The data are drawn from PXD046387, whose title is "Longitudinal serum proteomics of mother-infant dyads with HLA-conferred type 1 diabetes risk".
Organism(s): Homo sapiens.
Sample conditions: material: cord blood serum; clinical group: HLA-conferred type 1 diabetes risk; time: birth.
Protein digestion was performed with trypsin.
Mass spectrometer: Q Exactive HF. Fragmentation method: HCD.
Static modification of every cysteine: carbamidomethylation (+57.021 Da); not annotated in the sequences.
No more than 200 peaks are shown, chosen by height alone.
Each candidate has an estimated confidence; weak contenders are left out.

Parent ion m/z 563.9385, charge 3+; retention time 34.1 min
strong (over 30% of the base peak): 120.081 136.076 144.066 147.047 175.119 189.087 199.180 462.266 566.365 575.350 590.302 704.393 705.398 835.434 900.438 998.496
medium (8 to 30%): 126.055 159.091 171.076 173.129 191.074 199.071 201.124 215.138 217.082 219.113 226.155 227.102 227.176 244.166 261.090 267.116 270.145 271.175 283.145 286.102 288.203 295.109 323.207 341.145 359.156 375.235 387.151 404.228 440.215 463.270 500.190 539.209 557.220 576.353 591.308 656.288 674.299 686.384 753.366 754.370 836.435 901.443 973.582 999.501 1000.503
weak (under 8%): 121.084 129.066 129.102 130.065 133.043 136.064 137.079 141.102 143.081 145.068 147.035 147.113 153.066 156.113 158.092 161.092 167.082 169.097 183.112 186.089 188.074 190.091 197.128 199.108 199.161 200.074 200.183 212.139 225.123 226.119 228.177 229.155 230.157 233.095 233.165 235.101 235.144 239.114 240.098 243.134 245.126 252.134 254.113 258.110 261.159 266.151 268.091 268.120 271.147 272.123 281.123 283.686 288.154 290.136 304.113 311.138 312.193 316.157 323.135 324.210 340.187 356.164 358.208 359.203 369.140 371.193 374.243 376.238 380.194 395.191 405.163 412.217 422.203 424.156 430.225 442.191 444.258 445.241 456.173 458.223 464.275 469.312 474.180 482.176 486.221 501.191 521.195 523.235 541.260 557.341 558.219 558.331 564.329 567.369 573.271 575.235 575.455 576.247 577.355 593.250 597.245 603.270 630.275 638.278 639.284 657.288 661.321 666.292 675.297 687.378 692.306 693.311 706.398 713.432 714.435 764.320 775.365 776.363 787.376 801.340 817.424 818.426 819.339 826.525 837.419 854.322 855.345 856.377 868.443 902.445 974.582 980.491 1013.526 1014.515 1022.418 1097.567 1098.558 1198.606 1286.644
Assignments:
175.119,y1+ +R
288.203,y2+ +L
375.235,y3+ +S
462.266,y4+ +S
575.350,y5+ +L
704.393,y6+ +E
835.434,y7+ +M
998.496,y8+ +Y
1097.567,y9+ +V
1198.606,y10+ +T
217.082,b2+ +DT
304.113,b3+ +S
405.163,b4+ +T
692.306,b7+ +STV
158.092,y1-NH3+
271.175,y2-NH3+
358.208,y3-NH3+
444.258,y4-H2O+
445.241,y4-NH3+
557.341,y5-H2O+
686.384,y6-H2O+
817.424,y7-H2O+
980.491,y8-H2O+
199.071,b2-H2O+
286.102,b3-H2O+
387.151,b4-H2O+
474.180,b5-H2O+
575.235,b6-H2O+
674.299,b7-H2O+
189.087,a2+
173.129,int. TV-CO
183.112,int. TV-H2O
201.124,int. TV
215.138,int. EL-CO
225.123,int. EL-H2O
233.095,int. ME-CO
243.134,int. EL
261.090,int. ME
267.116,int. YM-CO
270.145,int. STV-H2O
272.123,int. TST-H2O
288.154,int. STV
290.136,int. TST
295.109,int. YM
424.156,int. YME
136.076,immonium Y
137.079,immonium Y isotope
190.091,a2+ isotope
268.120,int. YM-CO isotope
271.147,int. STV-H2O isotope
376.238,y3+ isotope
463.270,y4+ isotope
464.275,y4+ 2nd isotope
576.353,y5+ isotope
577.355,y5+ 2nd isotope
675.297,b7-H2O+ isotope
693.311,b7+ isotope
705.398,y6+ isotope
706.398,y6+ 2nd isotope
818.426,y7-H2O+ isotope
836.435,y7+ isotope
999.501,y8+ isotope
1000.503,y8+ 2nd isotope
Putative peptide: DTSTSTVYMELSSLR
Probability: 99%
Could also be: n/a
Modifications: none
Elemental formula: C70H116N18O28S
Precursor error: +0.6 ppm
Matched intensity: 51%
Bond coverage: 13 of 14
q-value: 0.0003
Observed mass: 1688.794 Da
Order taken from the database: D1-T2